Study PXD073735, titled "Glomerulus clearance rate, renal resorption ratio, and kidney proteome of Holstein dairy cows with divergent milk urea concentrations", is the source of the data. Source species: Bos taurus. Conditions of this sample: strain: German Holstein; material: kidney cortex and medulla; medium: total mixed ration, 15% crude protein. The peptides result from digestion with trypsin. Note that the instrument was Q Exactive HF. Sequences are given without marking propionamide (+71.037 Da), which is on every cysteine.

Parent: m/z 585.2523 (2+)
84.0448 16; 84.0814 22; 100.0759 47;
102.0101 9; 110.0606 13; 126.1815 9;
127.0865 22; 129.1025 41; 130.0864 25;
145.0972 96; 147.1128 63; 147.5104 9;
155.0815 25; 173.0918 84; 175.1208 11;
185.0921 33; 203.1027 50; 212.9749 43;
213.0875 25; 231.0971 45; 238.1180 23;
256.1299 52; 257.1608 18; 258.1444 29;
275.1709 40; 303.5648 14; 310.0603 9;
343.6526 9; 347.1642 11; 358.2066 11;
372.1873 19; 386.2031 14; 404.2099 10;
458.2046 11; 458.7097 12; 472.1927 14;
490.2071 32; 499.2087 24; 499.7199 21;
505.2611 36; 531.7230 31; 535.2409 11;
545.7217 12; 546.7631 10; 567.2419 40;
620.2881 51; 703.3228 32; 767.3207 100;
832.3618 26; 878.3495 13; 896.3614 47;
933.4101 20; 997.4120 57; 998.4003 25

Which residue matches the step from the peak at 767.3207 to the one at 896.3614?
The gap comes to 129.0407. The residue that fits is glutamate (E), residue mass 129.0426.

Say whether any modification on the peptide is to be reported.
Yes. Mods: oxidation on M5.

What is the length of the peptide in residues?
A total of 10 residues.

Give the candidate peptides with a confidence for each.
ATTEM(ox)DTEQK
Conf.: firm

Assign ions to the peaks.
767.3207: y6+
145.0972: a2+
173.0918: b2+
147.1128: y1+
997.4120: y8+
256.1299: b3-H2O+
620.2881: y5+
203.1027: TT internal
896.3614: y7+
231.0971: TE internal
129.1025: y1-H2O+
275.1709: y2+
505.2611: y4+
185.0921: TT-H2O internal
703.3228: y6-CH4SO+
490.2071: y8-H2O++
258.1444: y2-NH3+
832.3618: y7-CH4SO+
130.0864: y1-NH3+
213.0875: TE-H2O internal
155.0815: b2-H2O+
499.2087: y8++
84.0814: imm(K-NH3)
933.4101: y8-CH4SO+
257.1608: y2-H2O+
84.0448: imm(E-H2O)
386.2031: y3-H2O+
878.3495: y7-H2O+
404.2099: y3+

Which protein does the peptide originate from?
non-specific serine/threonine protein kinase (SLK, G3X696), residues 679 to 688.

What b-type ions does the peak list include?
b2.